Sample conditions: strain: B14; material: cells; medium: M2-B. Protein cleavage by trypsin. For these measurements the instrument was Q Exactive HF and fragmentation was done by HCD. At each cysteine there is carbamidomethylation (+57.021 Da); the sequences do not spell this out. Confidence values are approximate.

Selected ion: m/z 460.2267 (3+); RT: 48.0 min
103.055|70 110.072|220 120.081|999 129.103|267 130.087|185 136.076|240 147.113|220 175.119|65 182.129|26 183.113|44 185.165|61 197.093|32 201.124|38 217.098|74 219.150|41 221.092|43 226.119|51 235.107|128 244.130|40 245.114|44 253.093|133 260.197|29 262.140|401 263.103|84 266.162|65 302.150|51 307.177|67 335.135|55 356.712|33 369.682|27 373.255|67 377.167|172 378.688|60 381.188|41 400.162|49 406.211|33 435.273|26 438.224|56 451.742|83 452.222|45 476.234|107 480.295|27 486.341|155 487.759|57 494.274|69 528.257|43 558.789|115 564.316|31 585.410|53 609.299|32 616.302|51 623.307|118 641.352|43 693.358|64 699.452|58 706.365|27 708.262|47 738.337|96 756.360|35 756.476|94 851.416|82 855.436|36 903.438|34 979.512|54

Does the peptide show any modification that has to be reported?
No, none to report.

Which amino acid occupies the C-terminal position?
Lysine, i.e. K.

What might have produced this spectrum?
- FDHKIDFVDDK (prob. 0.99)

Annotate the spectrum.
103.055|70 [none] 110.072|220 [imm. H] 120.081|999 [imm. F] 129.103|267 [y1-H2O+] 130.087|185 [y1-NH3+] 136.076|240 [none] 147.113|220 [y1+] 175.119|65 [none] 182.129|26 [none] 183.113|44 [none] 185.165|61 [none] 197.093|32 [none] 201.124|38 [none] 217.098|74 [none] 219.150|41 [none] 221.092|43 [none] 226.119|51 [none] 235.107|128 [a2+] 244.130|40 [y2-H2O+] 245.114|44 [y2-NH3+] 253.093|133 [DH internal] 260.197|29 [none] 262.140|401 [y2+] 263.103|84 [b2+] 266.162|65 [HK internal] 302.150|51 [none] 307.177|67 [none] 335.135|55 [none] 356.712|33 [none] 369.682|27 [b6-H2O++] 373.255|67 [none] 377.167|172 [y3+] 378.688|60 [b6++] 381.188|41 [DHK internal] 400.162|49 [b3+] 406.211|33 [none] 435.273|26 [none] 438.224|56 [none] 451.742|83 [none] 452.222|45 [b7++] 476.234|107 [y4+] 480.295|27 [none] 486.341|155 [none] 487.759|57 [none] 494.274|69 [DHKI internal] 528.257|43 [b4+] 558.789|115 [y9++] 564.316|31 [none] 585.410|53 [none] 609.299|32 [none] 616.302|51 [y10++] 623.307|118 [y5+] 641.352|43 [none] 693.358|64 [none] 699.452|58 [none] 706.365|27 [none] 708.262|47 [none] 738.337|96 [y6+] 756.360|35 [none] 756.476|94 [none] 851.416|82 [y7+] 855.436|36 [none] 903.438|34 [b7+] 979.512|54 [y8+]

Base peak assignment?
m/z 120.081 = imm. F; the immonium ion of phenylalanine.

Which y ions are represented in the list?
y1, y2, y3, y4, y5, y6, y7, y8, y9 and y10.

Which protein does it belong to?
Outer membrane protein beta-barrel domain-containing protein (PBR_2627, D8DYY2), residues 81 to 91.